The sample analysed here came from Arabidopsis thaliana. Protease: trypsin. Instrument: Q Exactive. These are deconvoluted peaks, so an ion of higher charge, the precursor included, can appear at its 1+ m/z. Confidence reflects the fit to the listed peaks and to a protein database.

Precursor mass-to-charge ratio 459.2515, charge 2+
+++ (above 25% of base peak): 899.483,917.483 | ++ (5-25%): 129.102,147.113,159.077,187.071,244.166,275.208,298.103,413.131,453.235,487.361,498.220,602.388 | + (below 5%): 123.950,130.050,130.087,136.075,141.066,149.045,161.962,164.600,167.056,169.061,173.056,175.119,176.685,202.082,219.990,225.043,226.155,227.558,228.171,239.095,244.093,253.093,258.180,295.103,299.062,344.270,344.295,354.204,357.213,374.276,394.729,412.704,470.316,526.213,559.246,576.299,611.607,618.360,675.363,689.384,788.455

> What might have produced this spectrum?
EGEDLVKK
Estimated probability: 99%

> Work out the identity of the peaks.
y1 at 147.11, y2 at 275.21, y3 at 374.28, y4 at 487.36, y5 at 602.39, y7 at 788.46, y7++ at 394.73, b2 at 187.07, y1-H2O at 129.10, y1-NH3 at 130.09, y2-NH3 at 258.18, y6-H2O++ at 357.21, b2-H2O at 169.06, b3-H2O at 298.10, b4-H2O at 413.13, b5-H2O at 526.21, a2 at 159.08